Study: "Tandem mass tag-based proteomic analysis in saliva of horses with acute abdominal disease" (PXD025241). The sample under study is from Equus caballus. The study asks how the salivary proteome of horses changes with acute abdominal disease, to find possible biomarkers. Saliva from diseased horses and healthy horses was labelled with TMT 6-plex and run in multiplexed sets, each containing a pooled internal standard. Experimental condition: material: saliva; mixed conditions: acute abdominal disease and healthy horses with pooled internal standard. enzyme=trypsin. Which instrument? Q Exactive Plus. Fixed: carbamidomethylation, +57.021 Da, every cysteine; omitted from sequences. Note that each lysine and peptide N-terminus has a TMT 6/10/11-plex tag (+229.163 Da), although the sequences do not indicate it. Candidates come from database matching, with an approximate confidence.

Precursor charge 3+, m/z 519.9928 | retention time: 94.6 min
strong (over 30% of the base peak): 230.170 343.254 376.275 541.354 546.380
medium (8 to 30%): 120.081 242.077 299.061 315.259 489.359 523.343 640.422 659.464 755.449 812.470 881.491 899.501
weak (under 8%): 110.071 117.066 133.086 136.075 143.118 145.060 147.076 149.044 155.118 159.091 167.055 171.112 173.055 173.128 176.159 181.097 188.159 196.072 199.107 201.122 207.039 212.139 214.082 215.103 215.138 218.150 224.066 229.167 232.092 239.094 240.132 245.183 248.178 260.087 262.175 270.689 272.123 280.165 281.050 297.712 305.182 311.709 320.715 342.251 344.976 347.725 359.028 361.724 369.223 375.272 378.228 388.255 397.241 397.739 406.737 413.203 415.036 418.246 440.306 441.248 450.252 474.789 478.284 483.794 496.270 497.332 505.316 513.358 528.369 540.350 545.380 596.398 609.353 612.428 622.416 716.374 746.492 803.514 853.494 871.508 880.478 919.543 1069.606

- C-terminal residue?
  Lysine [K].

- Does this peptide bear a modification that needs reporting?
  The answer is no.

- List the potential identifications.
  LPTVDGSLGLK, 0.99

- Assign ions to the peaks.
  {"376.275": "y1", "489.359": "y2", "245.183": "y2++", "546.380": "y3", "659.464": "y4", "746.492": "y5", "803.514": "y6", "343.254": "b1", "440.306": "b2", "541.354": "b3", "640.422": "b4", "755.449": "b5", "812.470": "b6", "899.501": "b7", "1069.606": "b9", "528.369": "y3-H2O", "523.343": "b3-H2O", "622.416": "b4-H2O", "881.491": "b7-H2O", "315.259": "a1", "513.358": "a3", "612.428": "a4", "871.508": "a7", "117.066": "int GS-CO", "143.118": "int LG-CO", "145.060": "int GS", "171.112": "int LG", "173.055": "int DG", "173.128": "int TV-CO", "181.097": "int PT-H2O", "199.107": "int PT", "201.122": "int TV", "215.103": "int VD", "242.077": "int DGS-H2O", "260.087": "int DGS", "272.123": "int VDG", "413.203": "int PTVD", "230.170": "cleaved tag"}

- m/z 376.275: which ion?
  The peak at m/z 376.275 is assigned to y1, which represents the last residue (K), charge 1+.

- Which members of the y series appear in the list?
  y1, y2, y3, y4, y5 and y6.

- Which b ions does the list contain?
  b1, b2, b3, b4, b5, b6, b7 and b9.